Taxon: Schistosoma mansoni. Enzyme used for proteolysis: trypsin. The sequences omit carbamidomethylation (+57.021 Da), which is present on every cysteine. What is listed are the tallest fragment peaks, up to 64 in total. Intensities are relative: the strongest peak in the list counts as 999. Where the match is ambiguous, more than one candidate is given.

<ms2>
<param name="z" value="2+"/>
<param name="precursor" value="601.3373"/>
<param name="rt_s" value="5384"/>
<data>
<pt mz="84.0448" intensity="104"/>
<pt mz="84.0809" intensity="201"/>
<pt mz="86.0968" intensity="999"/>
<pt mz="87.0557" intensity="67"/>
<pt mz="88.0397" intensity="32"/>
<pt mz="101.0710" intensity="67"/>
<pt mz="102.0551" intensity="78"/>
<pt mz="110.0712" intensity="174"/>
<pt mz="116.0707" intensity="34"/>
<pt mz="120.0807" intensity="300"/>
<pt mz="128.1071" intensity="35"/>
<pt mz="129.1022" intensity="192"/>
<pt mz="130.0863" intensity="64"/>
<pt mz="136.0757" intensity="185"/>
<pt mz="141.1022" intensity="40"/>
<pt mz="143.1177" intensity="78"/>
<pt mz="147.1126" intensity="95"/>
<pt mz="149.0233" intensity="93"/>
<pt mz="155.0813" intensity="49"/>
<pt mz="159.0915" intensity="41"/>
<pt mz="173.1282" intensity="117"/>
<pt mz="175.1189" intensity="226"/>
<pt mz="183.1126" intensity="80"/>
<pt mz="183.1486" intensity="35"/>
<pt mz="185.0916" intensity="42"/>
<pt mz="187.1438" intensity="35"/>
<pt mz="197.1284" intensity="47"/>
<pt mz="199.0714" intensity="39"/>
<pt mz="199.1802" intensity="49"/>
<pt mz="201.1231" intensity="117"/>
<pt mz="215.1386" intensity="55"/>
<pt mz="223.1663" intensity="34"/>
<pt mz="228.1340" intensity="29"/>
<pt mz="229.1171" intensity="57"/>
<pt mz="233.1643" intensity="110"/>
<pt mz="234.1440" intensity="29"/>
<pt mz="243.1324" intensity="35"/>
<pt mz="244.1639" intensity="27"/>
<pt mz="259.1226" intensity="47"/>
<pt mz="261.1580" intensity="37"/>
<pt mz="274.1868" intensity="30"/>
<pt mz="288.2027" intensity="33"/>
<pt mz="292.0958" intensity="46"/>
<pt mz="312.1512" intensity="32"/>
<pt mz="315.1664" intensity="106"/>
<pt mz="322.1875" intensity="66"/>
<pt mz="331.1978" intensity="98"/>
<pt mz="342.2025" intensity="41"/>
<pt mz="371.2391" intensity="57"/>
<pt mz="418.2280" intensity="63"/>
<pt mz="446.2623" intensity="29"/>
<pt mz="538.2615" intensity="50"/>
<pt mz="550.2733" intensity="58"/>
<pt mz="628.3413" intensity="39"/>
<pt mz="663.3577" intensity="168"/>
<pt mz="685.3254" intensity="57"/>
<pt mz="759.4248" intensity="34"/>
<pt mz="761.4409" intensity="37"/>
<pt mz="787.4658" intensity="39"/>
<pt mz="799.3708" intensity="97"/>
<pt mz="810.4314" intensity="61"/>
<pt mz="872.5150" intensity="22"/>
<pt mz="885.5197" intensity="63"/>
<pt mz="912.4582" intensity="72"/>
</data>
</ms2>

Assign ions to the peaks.
y1 +K (147.1126), y2 +S (234.1440), y3 +P (331.1978), y4 +S (418.2280), y7 +DLL (759.4248), y8 +I (872.5150), b2 +VT (201.1231), y1-H2O (129.1022), y1-NH3 (130.0863), b2-H2O (183.1126), b3-H2O (312.1512), a2 (173.1282), int(IDL) (342.2025), imm. E-H2O (84.0448), imm. K-NH3 (84.0809), imm. L/I (86.0968), imm. D (88.0397), imm. E (102.0551)

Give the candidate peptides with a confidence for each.
VTEIDLLSPSK (high)

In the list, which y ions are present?
y1, y2, y3, y4, y7 and y8.